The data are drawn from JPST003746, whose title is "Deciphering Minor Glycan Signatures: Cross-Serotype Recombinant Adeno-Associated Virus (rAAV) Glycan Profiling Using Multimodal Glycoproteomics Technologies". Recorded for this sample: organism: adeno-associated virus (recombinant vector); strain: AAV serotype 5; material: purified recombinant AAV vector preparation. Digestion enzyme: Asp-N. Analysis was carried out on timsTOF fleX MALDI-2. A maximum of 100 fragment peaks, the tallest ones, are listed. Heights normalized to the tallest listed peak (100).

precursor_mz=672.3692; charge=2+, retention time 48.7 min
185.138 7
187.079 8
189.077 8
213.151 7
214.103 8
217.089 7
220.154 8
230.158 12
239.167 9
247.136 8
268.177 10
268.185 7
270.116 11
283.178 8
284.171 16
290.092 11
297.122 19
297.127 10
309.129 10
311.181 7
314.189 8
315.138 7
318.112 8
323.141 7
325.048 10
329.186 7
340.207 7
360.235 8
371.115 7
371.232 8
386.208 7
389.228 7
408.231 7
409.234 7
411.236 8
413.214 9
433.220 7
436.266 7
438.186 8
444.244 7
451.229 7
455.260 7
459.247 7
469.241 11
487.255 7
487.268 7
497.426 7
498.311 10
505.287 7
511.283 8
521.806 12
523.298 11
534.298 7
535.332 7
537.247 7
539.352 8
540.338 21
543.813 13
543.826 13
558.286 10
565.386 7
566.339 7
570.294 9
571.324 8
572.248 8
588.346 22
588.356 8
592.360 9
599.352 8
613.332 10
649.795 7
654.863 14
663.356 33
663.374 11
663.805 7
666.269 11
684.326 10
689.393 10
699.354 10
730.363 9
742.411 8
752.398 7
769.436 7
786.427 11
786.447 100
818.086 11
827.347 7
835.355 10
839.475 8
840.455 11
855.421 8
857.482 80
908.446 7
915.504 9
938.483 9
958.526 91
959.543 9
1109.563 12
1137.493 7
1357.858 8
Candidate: EGAKTAPTGKRID
Confidence in the match: 99%
Monoisotopic mass: 1342.7205 Da
Intensity explained: 35%
Bond coverage: 6 of 12
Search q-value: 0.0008
Specificity: one end was not made by the enzyme
Order not fixed by the main ion series: E1-A3, G9-D13
Explained peaks: 386.208 b4, 469.241 b5-H2O, 487.255 b5, 543.813 y10^2, 558.286 b6, 571.324 y5-NH3, 588.346 y5, 663.356 p-H2O^2, 689.393 y6, 786.447 y7, 839.475 y8-H2O, 840.455 y8-NH3, 857.482 y8, 958.526 y9